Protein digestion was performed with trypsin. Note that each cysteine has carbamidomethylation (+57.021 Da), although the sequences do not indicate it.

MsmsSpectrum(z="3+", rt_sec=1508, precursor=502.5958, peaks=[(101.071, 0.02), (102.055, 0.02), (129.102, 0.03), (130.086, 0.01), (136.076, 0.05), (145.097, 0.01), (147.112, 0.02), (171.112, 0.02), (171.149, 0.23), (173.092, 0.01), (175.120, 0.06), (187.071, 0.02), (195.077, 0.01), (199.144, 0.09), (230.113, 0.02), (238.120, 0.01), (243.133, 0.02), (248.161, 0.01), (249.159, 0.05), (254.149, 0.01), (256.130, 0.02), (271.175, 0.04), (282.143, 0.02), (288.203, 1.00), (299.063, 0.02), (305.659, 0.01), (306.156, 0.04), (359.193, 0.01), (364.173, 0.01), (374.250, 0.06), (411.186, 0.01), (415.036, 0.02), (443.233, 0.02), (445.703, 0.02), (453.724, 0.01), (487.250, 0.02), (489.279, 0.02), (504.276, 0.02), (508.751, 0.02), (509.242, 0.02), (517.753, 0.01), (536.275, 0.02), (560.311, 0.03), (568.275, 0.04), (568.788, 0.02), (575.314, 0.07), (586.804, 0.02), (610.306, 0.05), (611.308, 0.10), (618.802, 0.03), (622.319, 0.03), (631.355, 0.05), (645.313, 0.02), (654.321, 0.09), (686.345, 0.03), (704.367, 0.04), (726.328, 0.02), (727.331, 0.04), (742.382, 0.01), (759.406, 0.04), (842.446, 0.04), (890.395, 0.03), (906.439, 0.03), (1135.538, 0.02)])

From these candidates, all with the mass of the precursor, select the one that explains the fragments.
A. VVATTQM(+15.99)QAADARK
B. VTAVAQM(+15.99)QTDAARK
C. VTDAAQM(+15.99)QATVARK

VVATTQM(+15.99)QAADARK (A). Totals of matched b and y ions: 14 for A, 5 for B and 3 for C.

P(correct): 0.99
Ion assignments: 101.07 -> imm. Q, 129.10 -> y1-H2O, 130.09 -> y1-NH3, 147.11 -> y1, 171.15 -> a2, 199.14 -> b2, 374.25 -> y3, 453.72 -> y8++, 489.28 -> y4, 508.75 -> y9-H2O++, 509.24 -> y9-NH3++, 517.75 -> y9++, 536.28 -> y10-CH4SO++, 560.31 -> y5, 568.28 -> y10++, 586.80 -> y11-CH4SO++, 618.80 -> y11++, 622.32 -> y12-CH4SO++, 631.36 -> y6, 645.31 -> y12-H2O++, 654.32 -> y12++, 742.38 -> y7-NH3, 759.41 -> y7, 842.45 -> y8-CH4SO, 906.44 -> y8, 1135.54 -> y10